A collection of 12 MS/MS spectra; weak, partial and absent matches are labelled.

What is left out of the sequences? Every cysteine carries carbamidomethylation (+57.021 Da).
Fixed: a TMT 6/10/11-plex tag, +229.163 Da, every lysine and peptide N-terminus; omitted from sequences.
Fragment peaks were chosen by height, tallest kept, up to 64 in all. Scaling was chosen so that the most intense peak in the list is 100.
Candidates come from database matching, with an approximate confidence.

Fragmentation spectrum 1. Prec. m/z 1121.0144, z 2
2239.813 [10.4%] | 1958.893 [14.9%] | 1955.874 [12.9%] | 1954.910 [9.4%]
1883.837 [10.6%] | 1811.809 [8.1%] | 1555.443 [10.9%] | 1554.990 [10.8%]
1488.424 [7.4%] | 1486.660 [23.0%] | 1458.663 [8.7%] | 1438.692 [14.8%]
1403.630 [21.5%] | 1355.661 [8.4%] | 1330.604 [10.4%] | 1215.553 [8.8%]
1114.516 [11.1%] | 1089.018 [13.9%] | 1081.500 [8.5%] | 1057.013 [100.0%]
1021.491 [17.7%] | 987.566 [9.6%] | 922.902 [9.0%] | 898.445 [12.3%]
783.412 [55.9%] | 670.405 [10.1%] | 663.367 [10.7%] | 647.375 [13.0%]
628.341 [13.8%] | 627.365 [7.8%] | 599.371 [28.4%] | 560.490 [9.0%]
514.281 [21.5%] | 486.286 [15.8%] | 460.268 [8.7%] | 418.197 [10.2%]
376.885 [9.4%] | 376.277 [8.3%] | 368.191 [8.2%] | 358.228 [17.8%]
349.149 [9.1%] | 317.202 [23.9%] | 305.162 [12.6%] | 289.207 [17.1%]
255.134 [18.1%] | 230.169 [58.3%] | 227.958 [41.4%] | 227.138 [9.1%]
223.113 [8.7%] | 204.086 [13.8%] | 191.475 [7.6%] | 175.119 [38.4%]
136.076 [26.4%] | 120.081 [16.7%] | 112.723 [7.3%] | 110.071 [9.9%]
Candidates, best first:
1. SM(ox)NIM(ox)GMTSEDFNSIFR 80%
2. SMNIM(ox)GM(ox)TSEDFNSIFR 5%
Explained peaks for the first candidate: 120.08 is imm(F) | 175.12 is y1 | 230.17 is cleaved tag | 289.21 is a1 | 305.16 is y2-NH3 | 317.20 is b1 | 349.15 is internal FNS | 514.28 is b3-CH4SO | 627.37 is b4-CH4SO | 783.41 is y6 | 898.45 is y7 | 1089.02 is prec-CH4SO++ | 1114.52 is y9 | 1215.55 is y10 | 1403.63 is y12 | 1486.66 is y13-CH4SO

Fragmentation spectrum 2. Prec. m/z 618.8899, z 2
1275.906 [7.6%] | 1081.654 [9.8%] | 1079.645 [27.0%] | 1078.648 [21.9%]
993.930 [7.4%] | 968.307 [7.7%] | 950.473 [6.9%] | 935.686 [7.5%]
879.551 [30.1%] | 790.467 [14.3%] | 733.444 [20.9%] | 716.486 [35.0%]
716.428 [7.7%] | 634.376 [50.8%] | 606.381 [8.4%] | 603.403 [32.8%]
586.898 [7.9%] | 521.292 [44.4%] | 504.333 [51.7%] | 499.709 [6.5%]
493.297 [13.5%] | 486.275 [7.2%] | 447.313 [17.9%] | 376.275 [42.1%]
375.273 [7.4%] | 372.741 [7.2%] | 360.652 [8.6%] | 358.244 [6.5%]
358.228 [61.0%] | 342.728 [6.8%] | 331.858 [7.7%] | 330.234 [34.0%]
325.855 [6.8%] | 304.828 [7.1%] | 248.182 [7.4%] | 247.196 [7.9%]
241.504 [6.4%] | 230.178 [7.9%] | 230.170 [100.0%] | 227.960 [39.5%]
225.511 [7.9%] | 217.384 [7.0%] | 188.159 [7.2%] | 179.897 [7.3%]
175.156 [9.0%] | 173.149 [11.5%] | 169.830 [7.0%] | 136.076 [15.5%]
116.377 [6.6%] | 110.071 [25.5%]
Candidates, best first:
1. QYLVGAK 99%
Precursor mass error: +0.7 ppm | Share of listed intensity explained: 63% | Bonds covered: 6 of 6
Explained peaks: 136.08 is imm(Y) | 230.17 is cleaved tag | 330.23 is a1 | 358.23 is b1 | 376.28 is y1 | 447.31 is y2 | 493.30 is a2 | 504.33 is y3 | 521.29 is b2 | 603.40 is y4 | 606.38 is a3 | 634.38 is b3 | 716.49 is y5 | 733.44 is b4 | 790.47 is b5 | 879.55 is y6

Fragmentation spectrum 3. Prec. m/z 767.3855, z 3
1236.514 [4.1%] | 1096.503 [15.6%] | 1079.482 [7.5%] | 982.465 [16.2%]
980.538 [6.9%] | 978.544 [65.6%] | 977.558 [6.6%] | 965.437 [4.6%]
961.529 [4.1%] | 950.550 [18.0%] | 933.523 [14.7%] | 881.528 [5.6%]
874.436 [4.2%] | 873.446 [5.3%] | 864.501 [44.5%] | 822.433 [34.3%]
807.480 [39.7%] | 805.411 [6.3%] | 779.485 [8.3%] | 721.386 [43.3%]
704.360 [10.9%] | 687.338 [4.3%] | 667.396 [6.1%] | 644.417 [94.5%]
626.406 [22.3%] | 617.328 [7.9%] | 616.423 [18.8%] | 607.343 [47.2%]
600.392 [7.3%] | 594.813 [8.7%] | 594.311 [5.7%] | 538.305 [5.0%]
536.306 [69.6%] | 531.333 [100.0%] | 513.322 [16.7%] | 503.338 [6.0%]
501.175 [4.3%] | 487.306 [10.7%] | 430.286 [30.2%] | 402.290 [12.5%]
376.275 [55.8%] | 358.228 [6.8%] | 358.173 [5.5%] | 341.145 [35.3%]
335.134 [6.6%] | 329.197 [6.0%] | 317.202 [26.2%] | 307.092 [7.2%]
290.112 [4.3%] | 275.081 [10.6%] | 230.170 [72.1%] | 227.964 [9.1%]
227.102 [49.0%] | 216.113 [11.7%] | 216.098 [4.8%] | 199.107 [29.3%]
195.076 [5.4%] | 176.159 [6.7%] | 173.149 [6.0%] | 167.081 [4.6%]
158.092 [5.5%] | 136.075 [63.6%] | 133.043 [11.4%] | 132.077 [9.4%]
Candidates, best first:
1. SITIYGNPENCTNACK 99%
Precursor mass error: +0.2 ppm | Share of listed intensity explained: 85% | Bonds covered: 14 of 15
Explained peaks: 133.04 is imm(C(cam)) | 136.08 is imm(Y) | 199.11 is internal PE-CO | 216.10 is internal TN | 227.10 is internal PE | 230.17 is cleaved tag | 275.08 is internal NC | 317.20 is b1 | 335.13 is internal YGN | 341.15 is internal NPE | 376.28 is y1 | 402.29 is a2 | 430.29 is b2 | 501.18 is internal PENC | 503.34 is a3 | 513.32 is b3-H2O | 531.33 is b3 | 536.31 is y2 | 607.34 is y3 | 616.42 is a4 | 626.41 is b4-H2O | 644.42 is b4 | 704.36 is y4-NH3 | 721.39 is y4 | 779.49 is a5 | 805.41 is y5-NH3 | 807.48 is b5 | 822.43 is y5 | 864.50 is b6 | 950.55 is a7 | 965.44 is y6-NH3 | 978.54 is b7 | 982.47 is y6 | 1079.48 is y7-NH3 | 1096.50 is y7

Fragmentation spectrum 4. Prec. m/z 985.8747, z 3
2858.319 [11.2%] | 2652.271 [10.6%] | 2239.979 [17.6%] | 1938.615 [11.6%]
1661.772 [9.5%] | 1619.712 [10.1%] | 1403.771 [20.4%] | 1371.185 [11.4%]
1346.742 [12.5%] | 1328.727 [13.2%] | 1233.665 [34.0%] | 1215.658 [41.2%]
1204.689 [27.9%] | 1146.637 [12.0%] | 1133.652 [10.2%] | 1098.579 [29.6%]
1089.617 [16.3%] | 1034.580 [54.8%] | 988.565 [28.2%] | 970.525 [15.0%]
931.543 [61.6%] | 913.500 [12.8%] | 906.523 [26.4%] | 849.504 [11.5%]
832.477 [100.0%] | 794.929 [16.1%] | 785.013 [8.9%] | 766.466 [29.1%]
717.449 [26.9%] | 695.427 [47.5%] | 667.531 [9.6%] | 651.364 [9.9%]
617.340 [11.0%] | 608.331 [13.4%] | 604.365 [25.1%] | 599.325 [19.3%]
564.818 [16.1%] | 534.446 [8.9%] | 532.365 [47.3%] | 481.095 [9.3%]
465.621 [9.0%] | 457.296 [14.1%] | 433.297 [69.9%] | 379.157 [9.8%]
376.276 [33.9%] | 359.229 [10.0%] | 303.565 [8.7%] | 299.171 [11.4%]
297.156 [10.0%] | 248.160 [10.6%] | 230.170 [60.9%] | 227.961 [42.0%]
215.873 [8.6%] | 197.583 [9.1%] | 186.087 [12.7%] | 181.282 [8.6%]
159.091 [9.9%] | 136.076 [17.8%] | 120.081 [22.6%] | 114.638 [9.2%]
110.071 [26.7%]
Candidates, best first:
1. LNFIDVGTGSLGQGVAVGAGM(ox)AYVGK 99%
Precursor mass error: +2.8 ppm | Share of listed intensity explained: 72% | Bonds covered: 20 of 25
Explained peaks: 120.08 is imm(F) | 136.08 is imm(Y) | 186.09 is internal GQ | 230.17 is cleaved tag | 299.17 is internal LGQ | 376.28 is y1 | 433.30 is y2 | 457.30 is b2 | 532.37 is y3 | 599.33 is y10++ | 604.37 is b3 | 695.43 is y4 | 717.45 is b4 | 766.47 is y5 | 832.48 is b5 | 849.50 is y6-CH4SO | 906.52 is y7-CH4SO | 913.50 is y6 | 931.54 is b6 | 970.53 is y7 | 988.57 is b7 | 1034.58 is y9-CH4SO | 1089.62 is b8 | 1098.58 is y9 | 1133.65 is y10-CH4SO | 1146.64 is b9 | 1204.69 is y11-CH4SO | 1215.66 is b10-H2O | 1233.67 is b10 | 1346.74 is b11 | 1403.77 is b12

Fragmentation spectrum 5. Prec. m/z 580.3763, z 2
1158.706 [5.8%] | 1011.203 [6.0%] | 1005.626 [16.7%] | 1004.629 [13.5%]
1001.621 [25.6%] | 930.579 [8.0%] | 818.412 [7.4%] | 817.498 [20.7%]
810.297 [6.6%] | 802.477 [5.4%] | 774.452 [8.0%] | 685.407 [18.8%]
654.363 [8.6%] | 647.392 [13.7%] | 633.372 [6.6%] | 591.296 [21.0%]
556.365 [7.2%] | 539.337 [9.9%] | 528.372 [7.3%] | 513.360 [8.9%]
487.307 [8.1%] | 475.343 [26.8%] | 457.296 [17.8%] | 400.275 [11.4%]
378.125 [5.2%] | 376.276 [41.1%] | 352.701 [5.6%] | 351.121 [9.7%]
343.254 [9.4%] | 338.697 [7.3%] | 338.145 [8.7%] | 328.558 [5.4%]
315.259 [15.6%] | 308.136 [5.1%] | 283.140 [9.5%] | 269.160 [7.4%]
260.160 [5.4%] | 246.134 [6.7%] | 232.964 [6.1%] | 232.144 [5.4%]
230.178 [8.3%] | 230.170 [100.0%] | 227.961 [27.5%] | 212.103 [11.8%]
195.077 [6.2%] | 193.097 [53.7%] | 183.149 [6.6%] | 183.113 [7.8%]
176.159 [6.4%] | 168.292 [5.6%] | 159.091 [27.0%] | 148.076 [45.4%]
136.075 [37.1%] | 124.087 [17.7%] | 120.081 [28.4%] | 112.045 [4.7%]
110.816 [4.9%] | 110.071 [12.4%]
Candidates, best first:
1. LGLGDVK 95%
Precursor mass error: +0.2 ppm | Share of listed intensity explained: 31% | Bonds covered: 5 of 6
Explained peaks: 230.17 is cleaved tag | 315.26 is a1 | 343.25 is b1 | 376.28 is y1 | 400.28 is b2 | 475.34 is y2 | 513.36 is b3 | 647.39 is y4 | 685.41 is b5 | 817.50 is y6

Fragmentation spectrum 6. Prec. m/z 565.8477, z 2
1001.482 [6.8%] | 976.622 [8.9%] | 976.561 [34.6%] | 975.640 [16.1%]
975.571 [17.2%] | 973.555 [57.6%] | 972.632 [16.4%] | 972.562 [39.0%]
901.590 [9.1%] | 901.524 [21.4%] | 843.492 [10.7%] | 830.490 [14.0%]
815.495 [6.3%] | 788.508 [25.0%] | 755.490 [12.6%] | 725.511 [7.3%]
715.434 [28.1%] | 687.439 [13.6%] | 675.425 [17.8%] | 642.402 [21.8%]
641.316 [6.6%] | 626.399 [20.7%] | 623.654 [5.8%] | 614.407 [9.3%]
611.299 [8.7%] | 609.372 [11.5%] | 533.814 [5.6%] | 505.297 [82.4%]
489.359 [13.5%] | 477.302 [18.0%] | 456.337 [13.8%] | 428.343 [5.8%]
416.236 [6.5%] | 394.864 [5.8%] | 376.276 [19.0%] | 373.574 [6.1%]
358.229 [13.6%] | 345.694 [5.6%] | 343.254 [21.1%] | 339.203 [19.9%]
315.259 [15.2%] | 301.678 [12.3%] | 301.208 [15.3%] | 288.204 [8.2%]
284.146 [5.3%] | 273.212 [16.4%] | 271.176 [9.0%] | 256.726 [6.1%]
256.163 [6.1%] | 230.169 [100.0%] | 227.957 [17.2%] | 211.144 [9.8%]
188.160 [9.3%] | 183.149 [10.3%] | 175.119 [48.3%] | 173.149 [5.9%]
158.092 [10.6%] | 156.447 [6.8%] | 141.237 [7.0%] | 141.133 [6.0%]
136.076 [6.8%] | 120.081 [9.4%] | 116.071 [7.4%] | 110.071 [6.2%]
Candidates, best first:
1. AGFPLQLR 99%
Precursor mass error: -0.2 ppm | Share of listed intensity explained: 44% | Bonds covered: 6 of 7
Explained peaks: 120.08 is imm(F) | 158.09 is y1-NH3 | 175.12 is y1 | 230.17 is cleaved tag | 271.18 is y2-NH3 | 273.21 is a1 | 288.20 is y2 | 301.21 is b1 | 339.20 is internal PLQ | 358.23 is b2 | 477.30 is a3 | 505.30 is b3 | 609.37 is y5-NH3 | 626.40 is y5 | 687.44 is a5 | 715.43 is b5 | 815.50 is a6 | 830.49 is y7 | 843.49 is b6

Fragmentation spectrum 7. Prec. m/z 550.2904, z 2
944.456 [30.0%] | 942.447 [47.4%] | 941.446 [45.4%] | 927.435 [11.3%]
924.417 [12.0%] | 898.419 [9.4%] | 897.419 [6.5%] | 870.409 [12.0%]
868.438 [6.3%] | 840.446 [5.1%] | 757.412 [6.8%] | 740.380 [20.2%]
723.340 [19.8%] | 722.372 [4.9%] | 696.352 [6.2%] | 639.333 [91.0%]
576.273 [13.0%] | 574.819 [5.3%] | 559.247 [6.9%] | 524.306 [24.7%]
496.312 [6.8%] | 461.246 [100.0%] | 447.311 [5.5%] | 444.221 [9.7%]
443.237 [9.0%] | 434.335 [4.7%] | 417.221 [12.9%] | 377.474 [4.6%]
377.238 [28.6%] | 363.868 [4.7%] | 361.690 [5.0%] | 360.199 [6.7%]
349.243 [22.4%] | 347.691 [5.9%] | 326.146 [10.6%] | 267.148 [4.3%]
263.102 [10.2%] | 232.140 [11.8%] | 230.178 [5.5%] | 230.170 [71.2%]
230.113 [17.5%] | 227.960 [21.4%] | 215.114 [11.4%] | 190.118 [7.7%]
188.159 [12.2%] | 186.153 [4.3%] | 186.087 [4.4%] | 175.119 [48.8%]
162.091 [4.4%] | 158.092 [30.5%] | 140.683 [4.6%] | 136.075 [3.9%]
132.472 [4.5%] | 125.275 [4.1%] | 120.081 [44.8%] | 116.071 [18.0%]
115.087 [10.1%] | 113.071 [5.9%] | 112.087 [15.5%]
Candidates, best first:
1. FFDTQGR 99%
Precursor mass error: +0.1 ppm | Share of listed intensity explained: 64% | Bonds covered: 6 of 6
Explained peaks: 112.09 is imm(R-NH3) | 120.08 is imm(F) | 158.09 is y1-NH3 | 175.12 is y1 | 186.09 is internal QG | 215.11 is y2-NH3 | 230.11 is internal TQ | 230.17 is cleaved tag | 232.14 is y2 | 263.10 is internal FD | 349.24 is a1 | 360.20 is y3 | 377.24 is b1 | 443.24 is y4-H2O | 444.22 is y4-NH3 | 461.25 is y4 | 496.31 is a2 | 524.31 is b2 | 559.25 is y5-NH3 | 576.27 is y5 | 639.33 is b3 | 722.37 is b4-H2O | 723.34 is y6 | 740.38 is b4 | 840.45 is a5 | 868.44 is b5

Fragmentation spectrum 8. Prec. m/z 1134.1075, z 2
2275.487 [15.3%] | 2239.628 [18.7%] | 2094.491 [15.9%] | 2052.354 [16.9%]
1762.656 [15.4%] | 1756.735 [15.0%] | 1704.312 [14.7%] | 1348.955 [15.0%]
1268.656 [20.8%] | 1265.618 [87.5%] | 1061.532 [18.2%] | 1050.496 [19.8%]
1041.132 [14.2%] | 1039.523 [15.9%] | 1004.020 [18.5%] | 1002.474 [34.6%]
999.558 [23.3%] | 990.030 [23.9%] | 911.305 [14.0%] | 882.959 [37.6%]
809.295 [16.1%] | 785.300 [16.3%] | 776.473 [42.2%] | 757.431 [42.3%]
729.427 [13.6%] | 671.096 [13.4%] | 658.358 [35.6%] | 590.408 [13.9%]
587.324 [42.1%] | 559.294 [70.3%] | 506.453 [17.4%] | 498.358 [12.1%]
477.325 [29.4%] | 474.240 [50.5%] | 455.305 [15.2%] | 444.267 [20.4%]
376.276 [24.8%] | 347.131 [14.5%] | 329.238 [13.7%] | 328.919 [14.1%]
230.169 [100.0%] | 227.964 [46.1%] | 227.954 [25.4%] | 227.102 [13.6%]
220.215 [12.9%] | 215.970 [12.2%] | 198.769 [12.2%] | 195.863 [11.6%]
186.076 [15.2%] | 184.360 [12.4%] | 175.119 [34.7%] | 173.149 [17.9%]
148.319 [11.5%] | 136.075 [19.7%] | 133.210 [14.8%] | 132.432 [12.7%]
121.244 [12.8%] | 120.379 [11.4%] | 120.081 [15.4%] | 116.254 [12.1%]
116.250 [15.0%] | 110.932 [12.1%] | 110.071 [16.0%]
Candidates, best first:
1. VDDVVLETEFDGEITK 99%
Precursor mass error: +0.8 ppm | Share of listed intensity explained: 31% | Bonds covered: 10 of 15
Explained peaks: 120.08 is imm(F) | 230.17 is cleaved tag | 329.24 is b1 | 376.28 is y1 | 444.27 is b2 | 477.33 is y2 | 559.29 is b3 | 590.41 is y3 | 658.36 is b4 | 757.43 is b5 | 776.47 is y5 | 999.56 is b7 | 1268.66 is y9

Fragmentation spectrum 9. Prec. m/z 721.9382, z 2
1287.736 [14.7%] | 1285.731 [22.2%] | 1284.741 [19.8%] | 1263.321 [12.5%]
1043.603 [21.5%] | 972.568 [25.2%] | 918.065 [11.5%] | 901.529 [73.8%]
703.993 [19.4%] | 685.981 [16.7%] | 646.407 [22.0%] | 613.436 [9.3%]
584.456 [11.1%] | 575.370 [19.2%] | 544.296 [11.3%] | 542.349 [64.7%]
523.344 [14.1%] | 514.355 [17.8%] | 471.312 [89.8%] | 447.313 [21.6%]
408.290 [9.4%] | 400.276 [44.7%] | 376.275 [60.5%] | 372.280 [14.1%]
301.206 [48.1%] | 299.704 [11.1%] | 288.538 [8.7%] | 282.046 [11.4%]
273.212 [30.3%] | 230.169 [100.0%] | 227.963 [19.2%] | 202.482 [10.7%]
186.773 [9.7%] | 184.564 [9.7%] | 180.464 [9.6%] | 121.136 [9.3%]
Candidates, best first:
1. AVAAPSAAQAK 99%
Precursor mass error: -2.8 ppm | Share of listed intensity explained: 71% | Bonds covered: 8 of 10
Explained peaks: 230.17 is cleaved tag | 273.21 is a1 | 301.21 is b1 | 372.28 is a2 | 376.28 is y1 | 400.28 is b2 | 447.31 is y2 | 471.31 is b3 | 514.36 is a4 | 542.35 is b4 | 575.37 is y3 | 646.41 is y4 | 901.53 is y7 | 972.57 is y8 | 1043.60 is y9

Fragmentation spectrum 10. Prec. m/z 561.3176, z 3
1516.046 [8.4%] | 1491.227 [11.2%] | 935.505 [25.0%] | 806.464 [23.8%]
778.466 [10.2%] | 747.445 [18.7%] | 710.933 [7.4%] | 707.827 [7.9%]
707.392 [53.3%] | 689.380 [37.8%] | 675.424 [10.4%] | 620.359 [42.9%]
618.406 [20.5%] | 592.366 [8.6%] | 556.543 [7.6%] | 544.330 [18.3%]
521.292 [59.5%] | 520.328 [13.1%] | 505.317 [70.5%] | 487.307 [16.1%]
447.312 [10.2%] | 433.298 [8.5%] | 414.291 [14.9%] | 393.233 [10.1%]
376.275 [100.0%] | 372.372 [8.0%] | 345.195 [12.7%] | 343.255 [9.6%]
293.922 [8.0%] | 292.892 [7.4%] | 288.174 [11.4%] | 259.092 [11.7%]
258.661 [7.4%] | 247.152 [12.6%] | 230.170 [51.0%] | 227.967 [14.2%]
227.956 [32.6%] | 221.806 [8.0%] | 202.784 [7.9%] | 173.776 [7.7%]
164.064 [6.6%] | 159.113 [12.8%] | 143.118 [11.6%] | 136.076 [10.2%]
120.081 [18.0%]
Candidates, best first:
1. YQVSVEELEK 99%
Precursor mass error: -1.8 ppm | Share of listed intensity explained: 64% | Bonds covered: 9 of 9
Explained peaks: 136.08 is imm(Y) | 230.17 is cleaved tag | 259.09 is internal EE | 376.28 is y1 | 393.23 is b1 | 487.31 is y2-H2O | 505.32 is y2 | 521.29 is b2 | 592.37 is a3 | 618.41 is y3 | 620.36 is b3 | 689.38 is b4-H2O | 707.39 is b4 | 747.45 is y4 | 778.47 is a5 | 806.46 is b5 | 935.51 is b6

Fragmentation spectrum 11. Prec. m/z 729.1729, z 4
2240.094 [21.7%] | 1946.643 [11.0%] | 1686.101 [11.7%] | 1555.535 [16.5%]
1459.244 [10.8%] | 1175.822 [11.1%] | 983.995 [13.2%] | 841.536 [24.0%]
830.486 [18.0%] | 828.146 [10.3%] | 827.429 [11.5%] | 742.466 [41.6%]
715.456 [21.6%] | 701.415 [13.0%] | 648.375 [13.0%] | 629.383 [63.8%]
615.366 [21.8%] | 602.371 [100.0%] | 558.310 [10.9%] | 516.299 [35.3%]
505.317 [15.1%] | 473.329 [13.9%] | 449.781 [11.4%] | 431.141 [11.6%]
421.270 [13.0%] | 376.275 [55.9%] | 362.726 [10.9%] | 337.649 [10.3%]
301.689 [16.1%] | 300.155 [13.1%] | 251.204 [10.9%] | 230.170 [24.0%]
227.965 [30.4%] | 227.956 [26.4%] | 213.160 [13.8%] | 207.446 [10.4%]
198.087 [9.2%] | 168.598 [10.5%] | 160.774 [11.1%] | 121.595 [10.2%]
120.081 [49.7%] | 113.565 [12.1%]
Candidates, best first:
1. TGQLIVGGTAGQIVIADFIDLPEK 90%
Precursor mass error: -0.1 ppm | Share of listed intensity explained: 56% | Bonds covered: 9 of 23
Explained peaks: 120.08 is imm(F) | 213.16 is internal IV | 230.17 is cleaved tag | 300.16 is internal IAD | 301.69 is y3++ | 376.28 is y1 | 505.32 is y2 | 516.30 is b3 | 602.37 is y3 | 629.38 is b4 | 715.46 is y4 | 742.47 is b5 | 830.49 is y5 | 841.54 is b6

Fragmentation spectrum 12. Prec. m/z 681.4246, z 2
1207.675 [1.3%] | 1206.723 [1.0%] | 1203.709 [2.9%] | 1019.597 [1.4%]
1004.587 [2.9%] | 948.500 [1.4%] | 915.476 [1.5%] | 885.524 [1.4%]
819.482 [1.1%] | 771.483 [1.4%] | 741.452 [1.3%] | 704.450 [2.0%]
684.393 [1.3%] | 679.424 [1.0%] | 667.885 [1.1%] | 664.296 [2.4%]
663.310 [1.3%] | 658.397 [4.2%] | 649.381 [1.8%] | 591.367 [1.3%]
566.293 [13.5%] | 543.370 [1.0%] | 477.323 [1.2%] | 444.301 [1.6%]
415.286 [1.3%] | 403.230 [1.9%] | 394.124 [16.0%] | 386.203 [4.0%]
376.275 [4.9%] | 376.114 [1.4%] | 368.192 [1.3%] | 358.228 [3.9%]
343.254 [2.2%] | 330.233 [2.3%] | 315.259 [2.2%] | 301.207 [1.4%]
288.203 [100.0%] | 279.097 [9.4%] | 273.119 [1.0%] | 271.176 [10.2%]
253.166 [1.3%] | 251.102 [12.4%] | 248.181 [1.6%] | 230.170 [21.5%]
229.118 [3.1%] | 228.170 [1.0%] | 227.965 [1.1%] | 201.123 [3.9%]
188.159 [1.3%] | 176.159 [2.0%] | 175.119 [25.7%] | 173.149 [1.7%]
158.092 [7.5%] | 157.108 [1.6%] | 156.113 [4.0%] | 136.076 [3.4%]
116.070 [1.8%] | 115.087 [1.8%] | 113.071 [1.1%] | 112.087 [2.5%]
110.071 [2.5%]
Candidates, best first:
1. LTVDLNTK 90%
Precursor mass error: +1.1 ppm | Share of listed intensity explained: 15% | Bonds covered: 7 of 7
Explained peaks: 230.17 is cleaved tag | 315.26 is a1 | 343.25 is b1 | 376.28 is y1 | 444.30 is b2 | 477.32 is y2 | 543.37 is b3 | 591.37 is y3 | 658.40 is b4 | 704.45 is y4 | 771.48 is b5 | 819.48 is y5 | 885.52 is b6 | 1019.60 is y7

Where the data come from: Species sampled: Drosophila melanogaster. 18-24 h embryos lysed in NP40 buffer; anti-HA magnetic bead IP; methanol/chloroform precipitation, trypsin digestion, TMT10plex labelling, pooled; MudPIT (C18/SCX) nanoLC-MS/MS with data-dependent HCD on Orbitrap. Experimental condition: material: embryos; time: 18-24 h after egg laying; extract: anti-HA immunoprecipitation; mixed conditions: BRWD3-HA IP and Oregon-R control IP, 3 replicates each. Digest: trypsin. MS/MS on Orbitrap Fusion, fragmentation by HCD.